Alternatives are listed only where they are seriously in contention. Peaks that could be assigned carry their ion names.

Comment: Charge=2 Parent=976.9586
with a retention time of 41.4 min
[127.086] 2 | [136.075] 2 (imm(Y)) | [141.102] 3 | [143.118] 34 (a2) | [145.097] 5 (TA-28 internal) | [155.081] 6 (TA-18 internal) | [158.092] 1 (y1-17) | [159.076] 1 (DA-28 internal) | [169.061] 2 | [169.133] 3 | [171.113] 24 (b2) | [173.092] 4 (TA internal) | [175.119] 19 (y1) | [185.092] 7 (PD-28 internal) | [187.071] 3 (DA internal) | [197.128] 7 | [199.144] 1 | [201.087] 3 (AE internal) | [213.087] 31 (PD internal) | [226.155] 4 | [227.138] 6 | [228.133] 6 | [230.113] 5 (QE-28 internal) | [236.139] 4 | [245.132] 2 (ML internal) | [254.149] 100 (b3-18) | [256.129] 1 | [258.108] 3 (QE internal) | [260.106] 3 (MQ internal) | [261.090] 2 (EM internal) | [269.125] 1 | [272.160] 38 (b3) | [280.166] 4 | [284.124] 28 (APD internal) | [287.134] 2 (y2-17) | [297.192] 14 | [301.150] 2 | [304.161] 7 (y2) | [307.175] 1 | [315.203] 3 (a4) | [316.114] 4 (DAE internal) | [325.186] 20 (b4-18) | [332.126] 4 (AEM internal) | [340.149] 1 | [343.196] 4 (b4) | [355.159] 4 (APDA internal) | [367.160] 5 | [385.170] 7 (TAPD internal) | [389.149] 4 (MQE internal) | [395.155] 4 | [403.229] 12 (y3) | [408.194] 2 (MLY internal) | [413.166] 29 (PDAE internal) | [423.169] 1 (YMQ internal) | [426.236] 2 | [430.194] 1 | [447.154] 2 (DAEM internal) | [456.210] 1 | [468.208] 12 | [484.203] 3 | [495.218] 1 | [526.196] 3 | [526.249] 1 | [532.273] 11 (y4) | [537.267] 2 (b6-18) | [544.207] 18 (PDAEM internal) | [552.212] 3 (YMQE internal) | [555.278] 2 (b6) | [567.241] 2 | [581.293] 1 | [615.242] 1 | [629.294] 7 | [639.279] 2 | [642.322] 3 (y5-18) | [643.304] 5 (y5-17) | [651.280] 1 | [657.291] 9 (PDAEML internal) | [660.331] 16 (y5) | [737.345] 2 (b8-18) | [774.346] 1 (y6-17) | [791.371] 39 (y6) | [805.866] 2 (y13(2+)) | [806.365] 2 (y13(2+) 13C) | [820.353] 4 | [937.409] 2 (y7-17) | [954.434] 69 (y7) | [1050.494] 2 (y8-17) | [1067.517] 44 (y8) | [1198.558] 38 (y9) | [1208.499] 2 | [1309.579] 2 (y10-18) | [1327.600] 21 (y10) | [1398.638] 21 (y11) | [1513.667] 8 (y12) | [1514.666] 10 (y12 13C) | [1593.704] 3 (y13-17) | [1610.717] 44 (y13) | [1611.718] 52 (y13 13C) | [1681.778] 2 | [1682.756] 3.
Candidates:
1. GLTAPDAEMLYMQEVER, 99%
Calculated mass: 1951.9019 Da
Share of listed intensity explained: 87%
Bonds covered: 15 of 16
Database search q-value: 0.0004
Taxon: Homo sapiens
Residues the ladder does not order: G1-L2

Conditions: Protease: trypsin. The instrument used was Orbitrap Fusion.